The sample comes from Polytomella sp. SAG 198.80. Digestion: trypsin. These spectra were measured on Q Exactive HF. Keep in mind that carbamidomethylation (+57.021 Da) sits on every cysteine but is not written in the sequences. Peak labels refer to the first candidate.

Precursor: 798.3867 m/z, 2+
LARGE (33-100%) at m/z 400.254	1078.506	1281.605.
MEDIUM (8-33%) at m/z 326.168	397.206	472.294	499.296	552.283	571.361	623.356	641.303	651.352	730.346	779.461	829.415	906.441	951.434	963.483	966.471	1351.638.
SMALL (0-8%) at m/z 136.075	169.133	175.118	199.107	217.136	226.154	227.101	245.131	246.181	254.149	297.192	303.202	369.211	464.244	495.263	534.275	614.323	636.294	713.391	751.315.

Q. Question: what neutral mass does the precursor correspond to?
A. Evaluating 2 × (m/z − 1.00728) gives 1594.759 Da.

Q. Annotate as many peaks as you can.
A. 175.118 [y1+] | 499.296 [y4+] | 614.323 [y5+] | 713.391 [y6+] | 963.483 [y8+] | 1078.506 [y9+] | 1351.638 [y12+] | 245.131 [b2+] | 217.136 [a2+] | 136.075 [Y immonium]

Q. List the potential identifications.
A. LMSSVDSYVDVPQR (prob. 99%)

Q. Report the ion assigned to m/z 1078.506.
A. The ion y9+ gives the peak at m/z 1078.506; it corresponds to the last 9 residues (DSYVDVPQR), charge 1+.

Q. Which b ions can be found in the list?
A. b2.

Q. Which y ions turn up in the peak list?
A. y1, y4, y5, y6, y8, y9 and y12.

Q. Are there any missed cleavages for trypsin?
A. It has none.